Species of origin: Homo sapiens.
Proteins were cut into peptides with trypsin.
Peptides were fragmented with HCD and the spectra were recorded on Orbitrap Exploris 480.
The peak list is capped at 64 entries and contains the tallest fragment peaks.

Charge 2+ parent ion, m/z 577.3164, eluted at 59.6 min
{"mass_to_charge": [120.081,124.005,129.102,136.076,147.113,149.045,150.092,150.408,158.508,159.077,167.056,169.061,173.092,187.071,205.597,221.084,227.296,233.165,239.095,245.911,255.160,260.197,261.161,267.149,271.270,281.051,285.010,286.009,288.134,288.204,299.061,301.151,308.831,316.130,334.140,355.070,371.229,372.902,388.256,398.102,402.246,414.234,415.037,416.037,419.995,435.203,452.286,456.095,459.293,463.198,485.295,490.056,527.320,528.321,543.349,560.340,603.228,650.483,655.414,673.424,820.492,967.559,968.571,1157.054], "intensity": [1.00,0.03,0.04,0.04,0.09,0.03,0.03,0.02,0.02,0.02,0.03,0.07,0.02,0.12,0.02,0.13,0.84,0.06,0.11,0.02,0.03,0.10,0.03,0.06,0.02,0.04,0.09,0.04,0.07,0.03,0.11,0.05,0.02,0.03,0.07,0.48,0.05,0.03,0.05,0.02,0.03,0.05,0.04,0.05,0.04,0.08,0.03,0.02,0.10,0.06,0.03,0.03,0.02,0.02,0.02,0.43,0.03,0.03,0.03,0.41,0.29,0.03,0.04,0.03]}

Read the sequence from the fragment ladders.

The precursor is at m/z 577.3164, its charge is 2+, and its neutral mass is 1152.618 Da.

The y ions, taken from the C-terminus, build up from water plus a proton (19.018):
y1 147.113: +128.095 = K
y2 260.197: +113.084 = L/I
y3 388.256: +128.059 = Q
y4 459.293: +71.037 = A
y5 560.340: +101.047 = T
y6 673.424: +113.084 = L/I
y7 820.492: +147.068 = F
y8 967.559: +147.067 = F
MH+ - last y ion: 186.07 = possibly W, or A + D, or E + G (order not shown)

b series | from N-terminus | start H+ (1.007):
b(n) 187.071: +186.064 = possibly W, or A + D, or E + G (order not shown)
b(n) 334.140: +147.069 = F

Result: <186.064>FFLTAQLK, incomplete where a mass is shown. L stands for leucine or isoleucine, which have the same mass.

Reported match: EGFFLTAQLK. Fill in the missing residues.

EG accounts for the 186.064 gap (calc. 186.064).
The whole peptide comes to 1152.618 Da, against 1152.618 measured.

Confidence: 99%
Marked peaks: 120.081 is immonium F, 129.102 is y1-H2O, 147.113 is y1, 159.077 is a2, 169.061 is b2-H2O, 173.092 is internal TA, 187.071 is b2, 233.165 is internal FL-CO, 260.197 is y2, 261.161 is internal FL, 301.151 is internal TAQ, 316.130 is b3-H2O, 334.140 is b3, 371.229 is y3-NH3, 388.256 is y3, 414.234 is internal LTAQ, 459.293 is y4, 463.198 is b4-H2O, 560.340 is y5, 655.414 is y6-H2O, 673.424 is y6, 820.492 is y7, 967.559 is y8